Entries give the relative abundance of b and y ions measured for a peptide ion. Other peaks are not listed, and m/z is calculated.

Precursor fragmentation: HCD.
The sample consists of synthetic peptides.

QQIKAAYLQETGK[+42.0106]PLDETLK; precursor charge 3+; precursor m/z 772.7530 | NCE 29
147.113 : 4 y1
257.124 : 5 b2
260.197 : 3 y2
361.245 : 5 y3
370.208 : 3 b3
408.229 : 11 y7 2+
458.766 : 3 b8 2+
490.287 : 8 y4
493.282 : 4 y8 2+
522.795 : 1 b9 2+
572.316 : 2 y10 2+
587.317 : 3 b10 2+
605.314 : 9 y5
640.378 : 3 b6
718.398 : 5 y6
751.404 : 2 b13 2+
803.441 : 4 b7
815.451 : 100 y7
916.525 : 5 b8
985.556 : 8 y8
1042.578 : 23 y9
1044.584 : 3 b9
1143.626 : 16 y10
1173.626 : 1 b10
1272.668 : 9 y11
1274.674 : 2 b11
1331.695 : 8 b12
1400.727 : 1 y12

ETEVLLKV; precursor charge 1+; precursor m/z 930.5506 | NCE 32
231.098 : 16 b2
246.181 : 47 y2
359.265 : 27 y3
360.140 : 82 b3
459.209 : 100 b4
472.349 : 18 y4
571.418 : 11 y5
572.293 : 65 b5
685.377 : 11 b6

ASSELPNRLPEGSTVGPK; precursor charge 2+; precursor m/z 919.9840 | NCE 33
147.113 : 13 y1
159.076 : 4 b2
244.166 : 54 y2
246.108 : 2 b3
301.187 : 100 y3
375.151 : 16 b4
400.255 : 20 y4
488.235 : 5 b5
501.303 : 7 y5
588.335 : 3 y6
645.357 : 16 y7
676.370 : 25 y13 2+
720.360 : 2 b14 2+
732.912 : 33 y14 2+
774.399 : 2 y8
797.433 : 3 y15 2+
840.949 : 6 y16 2+
855.432 : 15 b8
871.452 : 26 y9
884.465 : 2 y17 2+
968.516 : 18 b9
984.536 : 6 y10
1194.611 : 16 b11
1251.633 : 6 b12
1254.680 : 4 y12
1338.665 : 7 b13
1351.733 : 30 y13
1439.713 : 17 b14
1538.781 : 25 b15
1595.802 : 31 b16

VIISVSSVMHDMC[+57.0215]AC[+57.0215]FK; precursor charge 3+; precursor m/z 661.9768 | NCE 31
147.113 : 11 y1
213.160 : 64 b2
294.181 : 9 y2
326.244 : 5 b3
413.276 : 2 b4
454.212 : 9 y3
525.249 : 5 y4
534.707 : 8 y8 2+
600.227 : 8 y9 2+
649.761 : 5 y10 2+
685.280 : 6 y5
693.277 : 10 y11 2+
736.793 : 45 y12 2+
786.327 : 24 y13 2+
816.320 : 9 y6
829.843 : 74 y14 2+
886.385 : 100 y15 2+
931.347 : 18 y7
942.927 : 7 y16 2+
1068.406 : 27 y8
1199.446 : 20 y9
1385.547 : 2 y11
1472.579 : 4 y12

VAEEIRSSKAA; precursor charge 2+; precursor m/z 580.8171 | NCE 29
161.092 : 15 y2
171.113 : 37 b2
289.187 : 5 y3
300.155 : 11 b3
429.198 : 7 b4
431.243 : 6 y8 2+
495.764 : 32 y9 2+
500.775 : 26 b9 2+
531.283 : 46 y10 2+
536.293 : 100 b10 2+
542.282 : 3 b5
619.352 : 9 y6
698.383 : 4 b6
732.436 : 11 y7
861.479 : 20 y8
872.447 : 13 b8
990.521 : 30 y9
1000.542 : 18 b9
1061.559 : 16 y10

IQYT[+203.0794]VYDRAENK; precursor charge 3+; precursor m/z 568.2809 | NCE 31
147.113 : 10 y1
242.150 : 100 b2
261.156 : 26 y2
405.213 : 16 b3
448.217 : 3 y7 2+
461.235 : 2 y4
497.751 : 2 y8 2+
617.337 : 17 y5
732.363 : 15 y6
895.427 : 44 y7
994.495 : 26 y8
1242.600 : 2 b8

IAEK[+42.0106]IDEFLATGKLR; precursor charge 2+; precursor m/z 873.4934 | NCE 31
175.119 : 8 y1
185.128 : 12 b2
288.203 : 3 y2
314.171 : 5 b3
416.298 : 3 y3
473.319 : 10 y4
484.277 : 39 b4
574.367 : 12 y5
575.317 : 3 y10 2+
597.361 : 4 b5
645.404 : 32 y6
712.388 : 4 b6
716.912 : 20 y12 2+
758.488 : 29 y7
781.433 : 10 y13 2+
816.951 : 11 y14 2+
905.557 : 32 y8
1034.599 : 36 y9
1149.626 : 100 y10
1262.710 : 59 y11
1432.816 : 5 y12
1561.858 : 4 y13